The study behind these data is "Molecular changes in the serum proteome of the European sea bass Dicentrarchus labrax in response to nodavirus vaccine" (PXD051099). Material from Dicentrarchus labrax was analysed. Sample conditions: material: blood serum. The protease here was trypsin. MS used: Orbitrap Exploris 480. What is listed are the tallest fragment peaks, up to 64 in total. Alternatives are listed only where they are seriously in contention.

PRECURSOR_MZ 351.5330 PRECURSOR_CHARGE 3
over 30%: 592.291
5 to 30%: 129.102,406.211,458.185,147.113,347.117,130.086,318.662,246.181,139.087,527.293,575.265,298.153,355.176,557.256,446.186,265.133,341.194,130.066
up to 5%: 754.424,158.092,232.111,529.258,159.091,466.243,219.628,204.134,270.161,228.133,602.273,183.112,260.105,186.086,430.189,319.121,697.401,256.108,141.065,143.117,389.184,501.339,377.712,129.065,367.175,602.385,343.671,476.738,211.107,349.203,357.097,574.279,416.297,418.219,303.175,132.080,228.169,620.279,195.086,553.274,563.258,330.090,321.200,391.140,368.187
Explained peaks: 147.11 (y1 +K); 204.13 (y2 +G); 341.19 (y3 +H); 527.29 (y5 +SV); 697.40 (y7 +GL); 349.20 (y7²⁺); 754.42 (y8 +G); 377.71 (y8²⁺); 228.13 (b2 +LN); 129.10 (y1-H2O); 130.09 (y1-NH3); 211.11 (b2-NH3)
Sequence: LNAGGLSVHGK
How sure: 99%
Calculated monoisotopic mass: 1051.5774 Da
Mass error: -0.3 ppm
Cleavages seen: 7 of 10
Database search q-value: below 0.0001
From protein: FZ domain-containing protein (LOC127366462, A0A8C4H0P9)
Location: 509-519
Protein's organism: Dicentrarchus labrax
Measured neutral mass: 1051.577 Da
Residues whose order the peaks leave open: L1-N2, G5-L6, S7-V8